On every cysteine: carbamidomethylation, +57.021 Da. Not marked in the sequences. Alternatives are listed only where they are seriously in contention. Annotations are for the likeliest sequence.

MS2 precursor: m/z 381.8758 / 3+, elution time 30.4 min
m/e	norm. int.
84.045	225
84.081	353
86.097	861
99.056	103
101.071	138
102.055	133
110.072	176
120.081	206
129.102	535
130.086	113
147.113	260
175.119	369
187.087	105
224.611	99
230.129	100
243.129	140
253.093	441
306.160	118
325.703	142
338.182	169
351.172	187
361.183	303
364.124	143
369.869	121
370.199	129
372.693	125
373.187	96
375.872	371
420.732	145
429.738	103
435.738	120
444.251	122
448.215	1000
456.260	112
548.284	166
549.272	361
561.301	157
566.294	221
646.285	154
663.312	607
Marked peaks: 84.045 Imm-Q-NH3 | 84.081 Imm-K-NH3 | 86.097 Imm-L/I | 101.071 a1+ | 175.119 y1+ | 224.611 y4++ | 361.183 y3+ | 375.872 p-H2O+++ | 420.732 b8++ | 435.738 y8-NH3++ | 444.251 y8++ | 448.215 y4+ | 561.301 y5+ | 566.294 b5-NH3+
Leading candidate: QQKPTLSGQ[+0.9840]R [near certain]
Modified residues: deamidation on Q9 | Precursor mass error: +1.0 ppm | Protein's organism: Homo sapiens | Measured neutral mass: 1142.606 Da | Residues whose order the peaks leave open: K3-T5

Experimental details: The sample was obtained from Homo sapiens. Experimental condition: material: glioblastoma cell line cells. The data were collected using HCD fragmentation.